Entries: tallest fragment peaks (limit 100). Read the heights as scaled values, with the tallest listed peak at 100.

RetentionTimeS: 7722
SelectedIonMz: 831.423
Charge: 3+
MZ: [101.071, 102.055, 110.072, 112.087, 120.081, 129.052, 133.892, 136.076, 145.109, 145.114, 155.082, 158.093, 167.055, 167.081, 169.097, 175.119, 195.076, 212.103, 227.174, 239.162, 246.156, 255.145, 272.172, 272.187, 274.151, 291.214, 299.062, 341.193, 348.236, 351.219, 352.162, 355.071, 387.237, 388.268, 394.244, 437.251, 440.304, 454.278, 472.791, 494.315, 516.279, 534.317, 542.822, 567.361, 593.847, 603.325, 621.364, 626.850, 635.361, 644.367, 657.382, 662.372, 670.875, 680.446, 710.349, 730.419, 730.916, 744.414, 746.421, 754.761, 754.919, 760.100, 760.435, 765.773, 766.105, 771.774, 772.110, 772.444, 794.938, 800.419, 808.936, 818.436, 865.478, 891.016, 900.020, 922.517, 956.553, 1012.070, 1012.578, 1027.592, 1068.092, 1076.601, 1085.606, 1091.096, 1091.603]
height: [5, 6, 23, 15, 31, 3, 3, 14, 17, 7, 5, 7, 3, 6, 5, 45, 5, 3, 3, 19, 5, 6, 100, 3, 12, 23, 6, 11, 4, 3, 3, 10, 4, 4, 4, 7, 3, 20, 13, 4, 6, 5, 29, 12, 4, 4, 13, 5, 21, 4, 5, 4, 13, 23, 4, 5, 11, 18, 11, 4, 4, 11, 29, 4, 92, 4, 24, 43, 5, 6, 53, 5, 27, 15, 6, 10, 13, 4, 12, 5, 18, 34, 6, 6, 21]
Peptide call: [iTRAQ4plex]-ELEK[iTRAQ4plex]RAS[Phospho]GQAFELILS[Phospho]PR
Assignment confidence: 99%
Mods: an iTRAQ 4-plex tag on the N-terminus, an iTRAQ 4-plex tag on K4, phosphorylation on S7 and phosphorylation on S16
Elemental formula: C98[13C]6H176N28[15N]2O36P2
Calculated monoisotopic mass: 2491.2481 Da
Share of listed intensity explained: 46%
Cleavages seen: 6 of 17
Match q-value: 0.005
Protein: Stathmin (Stmn1, P54227)
Protein positions: 10-27
Observed mass: 2491.247 Da
Fragment ions:
immonium Q: 101.071
immonium E: 102.055
immonium R-NH3: 112.087
immonium F: 120.081
cleaved tag: 145.109
y1-NH3: 158.093
y1: 175.119
int(LI): 227.174
a1: 246.156
y2-NH3: 255.145
y2: 272.172
b1: 274.151
y3-H3PO4: 341.193
b2: 387.237
y4-H3PO4: 454.278
b5 2+: 472.791
b3: 516.279
b7-H3PO4 2+: 542.822
y5-H3PO4: 567.361
b9-H3PO4 2+: 635.361
b10-H3PO4 2+: 670.875
y6-H3PO4: 680.446
b11-H3PO4 2+: 744.414
b12-H3PO4 2+: 808.936
b13-H3PO4 2+: 865.478
y8-H3PO4: 956.553
y9-H3PO4: 1027.592

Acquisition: The sample was taken from Mus musculus. Sample conditions: material: primary astrocytes; extract: singly phosphorylated peptides; fraction: 2. enzyme=trypsin. Source instrument: Q Exactive.